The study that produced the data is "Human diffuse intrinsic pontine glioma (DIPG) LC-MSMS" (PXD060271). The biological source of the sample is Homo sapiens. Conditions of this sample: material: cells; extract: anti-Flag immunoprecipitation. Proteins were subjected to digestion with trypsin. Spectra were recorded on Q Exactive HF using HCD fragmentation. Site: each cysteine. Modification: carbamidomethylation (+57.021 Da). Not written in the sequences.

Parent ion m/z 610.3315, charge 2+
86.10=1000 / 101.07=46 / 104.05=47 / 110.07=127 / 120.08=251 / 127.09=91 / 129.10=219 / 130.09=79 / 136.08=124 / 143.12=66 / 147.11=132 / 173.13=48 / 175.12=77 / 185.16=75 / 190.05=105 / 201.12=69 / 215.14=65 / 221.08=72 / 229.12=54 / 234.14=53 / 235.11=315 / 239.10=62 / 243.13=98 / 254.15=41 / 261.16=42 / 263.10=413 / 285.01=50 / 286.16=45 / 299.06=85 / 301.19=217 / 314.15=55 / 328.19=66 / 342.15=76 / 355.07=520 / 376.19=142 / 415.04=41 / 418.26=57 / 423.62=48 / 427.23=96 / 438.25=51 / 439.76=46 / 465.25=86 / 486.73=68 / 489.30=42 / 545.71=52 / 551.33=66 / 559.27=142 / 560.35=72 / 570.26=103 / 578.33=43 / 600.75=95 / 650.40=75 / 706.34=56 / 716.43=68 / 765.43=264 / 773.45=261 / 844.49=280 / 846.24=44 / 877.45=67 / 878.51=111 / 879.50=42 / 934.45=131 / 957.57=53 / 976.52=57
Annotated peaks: y1 (147.11) | y3 (301.19) | y4 (438.25) | y5 (551.33) | y6 (650.40) | y7 (765.43) | y8 (878.51) | y8 2+ (439.76) | y9 2+ (489.30) | b3 (342.15) | b5 (570.26) | y1-H2O (129.10) | y1-NH3 (130.09) | a3 (314.15) | int VID (328.19) | int DVLH (465.25) | L/I immonium (86.10) | M immonium (104.05) | H immonium (110.07)
Sequence: Q[Ammonia-loss]MVIDVLHPGK - more likely than not, 75%